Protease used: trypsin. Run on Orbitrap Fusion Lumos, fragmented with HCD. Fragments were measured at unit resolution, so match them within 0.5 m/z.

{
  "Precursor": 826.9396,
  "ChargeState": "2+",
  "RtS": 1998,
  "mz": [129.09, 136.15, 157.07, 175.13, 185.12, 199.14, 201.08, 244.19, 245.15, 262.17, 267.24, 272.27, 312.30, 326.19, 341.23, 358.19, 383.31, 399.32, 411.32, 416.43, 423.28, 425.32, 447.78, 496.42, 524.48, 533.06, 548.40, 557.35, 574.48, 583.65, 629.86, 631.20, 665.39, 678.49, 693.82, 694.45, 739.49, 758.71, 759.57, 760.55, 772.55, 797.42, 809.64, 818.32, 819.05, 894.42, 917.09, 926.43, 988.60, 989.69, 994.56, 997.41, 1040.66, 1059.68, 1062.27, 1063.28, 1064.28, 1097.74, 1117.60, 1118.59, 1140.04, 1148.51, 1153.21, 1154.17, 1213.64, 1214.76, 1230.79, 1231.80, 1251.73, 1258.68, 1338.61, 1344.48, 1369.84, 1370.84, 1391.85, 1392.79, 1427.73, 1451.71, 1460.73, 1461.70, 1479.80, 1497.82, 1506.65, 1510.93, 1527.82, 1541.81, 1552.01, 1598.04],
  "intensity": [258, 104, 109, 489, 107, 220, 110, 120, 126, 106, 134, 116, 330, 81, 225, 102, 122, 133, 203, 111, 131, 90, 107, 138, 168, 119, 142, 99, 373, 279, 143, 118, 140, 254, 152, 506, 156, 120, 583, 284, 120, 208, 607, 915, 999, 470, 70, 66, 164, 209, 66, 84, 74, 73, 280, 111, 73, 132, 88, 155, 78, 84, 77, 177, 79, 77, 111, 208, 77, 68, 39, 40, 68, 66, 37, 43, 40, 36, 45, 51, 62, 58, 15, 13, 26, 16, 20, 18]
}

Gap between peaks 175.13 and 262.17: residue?
That is a gap of 87.04, so it matches serine (S) (residue mass 87.03).

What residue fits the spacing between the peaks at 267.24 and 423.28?
The spacing comes out at 156.04. That corresponds to arginine (R), residue mass 156.10.

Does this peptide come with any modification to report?
No, none.

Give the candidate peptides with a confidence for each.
{"HERIENDVATILSR": 0.99}

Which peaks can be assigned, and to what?
175.13: y1+, 262.17: y2+, 759.57: y7+, 988.60: y9+, 1117.60: y10+, 1230.79: y11+, 758.71: y13++, 267.24: b2+, 423.28: b3+, 665.39: b5+, 894.42: b7+, 447.78: b7++, 533.06: b9++, 1391.85: b12+, 157.07: y1-H2O+, 244.19: y2-H2O+, 245.15: y2-NH3+, 358.19: y3-NH3+, 1213.64: y11-NH3+, 1369.84: y12-NH3+, 1497.82: y13-H2O+, 1148.51: b10-NH3+, 574.48: b10-H2O++, 1460.73: b13-H2O+, 1461.70: b13-NH3+, 818.32: p-H2O++, 760.55: y7+ iso1, 1370.84: y12-NH3+ iso1

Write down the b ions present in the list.
b2, b3, b5, b7, b9 and b12.

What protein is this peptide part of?
Actin-binding protein WASF1 (Wasf1, Q8R5H6), residues 524 to 537.